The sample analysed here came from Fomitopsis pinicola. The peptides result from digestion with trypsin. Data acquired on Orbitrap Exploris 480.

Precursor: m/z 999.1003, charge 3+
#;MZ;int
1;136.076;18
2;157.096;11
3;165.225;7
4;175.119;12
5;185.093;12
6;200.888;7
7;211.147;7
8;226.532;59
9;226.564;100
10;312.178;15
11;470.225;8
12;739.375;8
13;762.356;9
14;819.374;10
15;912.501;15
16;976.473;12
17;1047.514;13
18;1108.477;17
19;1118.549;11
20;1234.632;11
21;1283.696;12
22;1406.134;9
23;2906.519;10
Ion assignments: 175.119 y1+, 312.178 y2+, 976.473 y7+, 1047.514 y8+, 1118.549 y9+, 1108.477 y19++, 185.093 b2+, 470.225 b5+, 762.356 b7-H2O+, 157.096 a2+, 136.076 Y immonium
Putative peptide: SPLGDYFPDYTGGDNYDAAC(cam)DYLLHR - fairly confident, 90%
PTMs: carbamidomethylation on C20
Calculated mass: 2994.2767 Da
Precursor mass error: +0.8 ppm
Matched intensity: 35%
Bond coverage: 8 of 25
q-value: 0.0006
Observed mass: 2994.279 Da